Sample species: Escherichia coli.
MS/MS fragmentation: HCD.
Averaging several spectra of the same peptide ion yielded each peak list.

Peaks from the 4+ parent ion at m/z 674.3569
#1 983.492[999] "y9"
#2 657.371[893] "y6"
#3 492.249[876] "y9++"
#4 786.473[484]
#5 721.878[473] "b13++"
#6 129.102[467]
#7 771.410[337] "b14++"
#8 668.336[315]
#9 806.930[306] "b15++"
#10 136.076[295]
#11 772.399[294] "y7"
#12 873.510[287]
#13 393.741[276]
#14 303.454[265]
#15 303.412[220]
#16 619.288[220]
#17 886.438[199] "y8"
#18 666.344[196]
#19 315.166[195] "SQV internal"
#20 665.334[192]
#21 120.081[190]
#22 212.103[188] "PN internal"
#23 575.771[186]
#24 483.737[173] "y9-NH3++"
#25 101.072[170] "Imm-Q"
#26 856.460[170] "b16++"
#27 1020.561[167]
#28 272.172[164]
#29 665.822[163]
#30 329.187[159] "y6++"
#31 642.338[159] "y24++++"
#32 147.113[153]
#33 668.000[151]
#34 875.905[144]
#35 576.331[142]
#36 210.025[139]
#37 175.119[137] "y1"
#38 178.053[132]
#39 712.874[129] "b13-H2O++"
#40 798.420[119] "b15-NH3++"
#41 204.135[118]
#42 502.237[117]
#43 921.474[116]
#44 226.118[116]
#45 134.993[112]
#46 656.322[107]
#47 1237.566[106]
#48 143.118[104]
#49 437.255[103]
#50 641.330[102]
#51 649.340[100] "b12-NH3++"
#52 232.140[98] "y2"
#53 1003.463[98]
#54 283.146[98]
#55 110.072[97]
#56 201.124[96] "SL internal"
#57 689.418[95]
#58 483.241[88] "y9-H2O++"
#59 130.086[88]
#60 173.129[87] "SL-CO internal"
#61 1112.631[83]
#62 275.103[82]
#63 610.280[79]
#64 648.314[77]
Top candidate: KIKSLDELQDGSQVAVPNDPTNLGR
ID confidence: very likely
Formula: C114H192N34O41
Calculated mass: 2693.3984 Da
Bonds covered: 10 of 24
Protein's organism: Escherichia coli